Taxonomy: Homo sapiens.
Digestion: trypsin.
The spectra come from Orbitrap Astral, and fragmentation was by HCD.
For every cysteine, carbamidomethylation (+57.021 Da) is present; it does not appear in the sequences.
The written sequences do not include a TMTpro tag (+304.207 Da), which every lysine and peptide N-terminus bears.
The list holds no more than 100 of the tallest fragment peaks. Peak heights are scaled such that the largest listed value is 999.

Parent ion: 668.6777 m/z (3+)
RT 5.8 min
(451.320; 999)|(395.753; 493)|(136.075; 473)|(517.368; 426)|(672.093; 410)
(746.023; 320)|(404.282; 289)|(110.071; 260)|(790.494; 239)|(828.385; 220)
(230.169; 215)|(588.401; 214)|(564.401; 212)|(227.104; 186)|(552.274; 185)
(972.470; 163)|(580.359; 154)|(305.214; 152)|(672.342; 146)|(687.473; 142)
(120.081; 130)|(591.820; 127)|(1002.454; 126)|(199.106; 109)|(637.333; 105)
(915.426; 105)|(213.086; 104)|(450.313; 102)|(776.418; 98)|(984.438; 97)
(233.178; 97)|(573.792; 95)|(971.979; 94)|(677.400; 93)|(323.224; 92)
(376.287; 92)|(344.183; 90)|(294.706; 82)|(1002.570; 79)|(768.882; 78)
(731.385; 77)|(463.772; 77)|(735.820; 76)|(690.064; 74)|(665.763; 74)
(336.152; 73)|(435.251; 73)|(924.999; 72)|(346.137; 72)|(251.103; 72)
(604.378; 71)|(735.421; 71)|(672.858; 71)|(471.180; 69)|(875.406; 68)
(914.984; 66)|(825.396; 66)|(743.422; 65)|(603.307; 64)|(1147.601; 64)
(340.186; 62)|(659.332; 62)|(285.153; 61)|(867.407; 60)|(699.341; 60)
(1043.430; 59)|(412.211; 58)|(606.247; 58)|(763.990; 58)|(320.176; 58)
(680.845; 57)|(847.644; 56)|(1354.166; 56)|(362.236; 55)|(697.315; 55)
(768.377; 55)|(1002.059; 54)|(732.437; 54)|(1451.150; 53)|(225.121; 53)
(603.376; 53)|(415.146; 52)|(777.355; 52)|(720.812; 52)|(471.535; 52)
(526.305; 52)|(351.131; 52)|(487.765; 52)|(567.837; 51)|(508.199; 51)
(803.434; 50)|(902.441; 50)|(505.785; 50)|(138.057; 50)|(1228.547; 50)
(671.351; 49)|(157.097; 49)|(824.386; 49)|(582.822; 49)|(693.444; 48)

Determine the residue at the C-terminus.
Lysine, K.

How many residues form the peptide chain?
Length: 12 residues.

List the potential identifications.
SCFESSPDPELK, near certain

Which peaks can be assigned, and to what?
- y1, 451.320
- y4^2+, 395.753
- y4, 790.494
- b4, 828.385
- y2, 564.401
- b2, 552.274
- intact tag, 305.214
- F immonium, 120.081
- b6, 1002.454
- b5, 915.426
- b6-H2O, 984.438
- y6, 1002.570
- PEL internal, 340.186
- b3, 699.341
- a3, 671.351
- y3, 693.444

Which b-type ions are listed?
b2, b3, b4, b5 and b6.